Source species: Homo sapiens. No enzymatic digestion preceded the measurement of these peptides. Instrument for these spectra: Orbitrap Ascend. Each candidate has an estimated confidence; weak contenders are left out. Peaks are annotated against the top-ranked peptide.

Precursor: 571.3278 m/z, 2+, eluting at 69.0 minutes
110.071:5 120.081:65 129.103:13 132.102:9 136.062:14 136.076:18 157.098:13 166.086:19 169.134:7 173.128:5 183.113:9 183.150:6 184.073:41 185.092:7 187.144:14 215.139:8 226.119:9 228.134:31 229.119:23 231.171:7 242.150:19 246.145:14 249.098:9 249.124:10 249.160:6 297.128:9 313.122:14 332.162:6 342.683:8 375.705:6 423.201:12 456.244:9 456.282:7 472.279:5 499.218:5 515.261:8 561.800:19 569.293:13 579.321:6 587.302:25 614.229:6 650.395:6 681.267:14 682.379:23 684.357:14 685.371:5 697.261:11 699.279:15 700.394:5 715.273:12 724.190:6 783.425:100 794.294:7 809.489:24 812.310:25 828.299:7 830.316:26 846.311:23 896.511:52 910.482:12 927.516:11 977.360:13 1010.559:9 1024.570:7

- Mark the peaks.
  246.145 (y2+), 927.516 (y8+), 215.139 (b2+), 472.279 (b4+), 587.302 (b5+), 684.357 (b6+), 342.683 (b6++), 783.425 (b7+), 896.511 (b8+), 1024.570 (b9+), 228.134 (y2-H2O+), 229.119 (y2-NH3+), 910.482 (y8-NH3+), 569.293 (b5-H2O+), 187.144 (a2+)

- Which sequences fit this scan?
    TLKEDPVLQV	near certain

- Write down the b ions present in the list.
  b2, b4, b5, b6, b7, b8 and b9.

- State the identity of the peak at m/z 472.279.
  m/z 472.279 represents b4+, namely the first 4 residues (TLKE), charge 1+.

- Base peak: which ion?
  Ion b7+ is the peak at m/z 783.425: the first 7 residues (TLKEDPV), charge 1+.